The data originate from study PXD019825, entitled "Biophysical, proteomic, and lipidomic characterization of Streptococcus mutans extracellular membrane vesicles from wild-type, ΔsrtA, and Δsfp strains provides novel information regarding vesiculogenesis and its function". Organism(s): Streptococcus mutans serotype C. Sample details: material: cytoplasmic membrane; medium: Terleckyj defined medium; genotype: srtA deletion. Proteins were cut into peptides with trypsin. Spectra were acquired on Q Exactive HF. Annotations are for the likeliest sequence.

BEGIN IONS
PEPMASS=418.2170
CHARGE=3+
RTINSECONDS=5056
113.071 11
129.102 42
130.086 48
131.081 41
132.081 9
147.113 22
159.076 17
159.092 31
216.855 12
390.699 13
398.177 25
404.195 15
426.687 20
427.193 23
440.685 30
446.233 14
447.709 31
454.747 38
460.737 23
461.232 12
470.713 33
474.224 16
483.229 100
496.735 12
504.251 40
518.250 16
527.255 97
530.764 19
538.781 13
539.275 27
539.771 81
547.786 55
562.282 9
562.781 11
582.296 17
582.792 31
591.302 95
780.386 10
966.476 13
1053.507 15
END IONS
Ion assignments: 447.709 b7++; 483.229 b8++; 539.771 b9++; 474.224 b8-H2O++; 530.764 b9-H2O++
Putative IDs:
1) FNKELDM(+15.99)ALR, unlikely
2) KQENQRSSFK isolated at M+1, unlikely
Different peptides fit this precursor.
Neutral mass: 1251.629 Da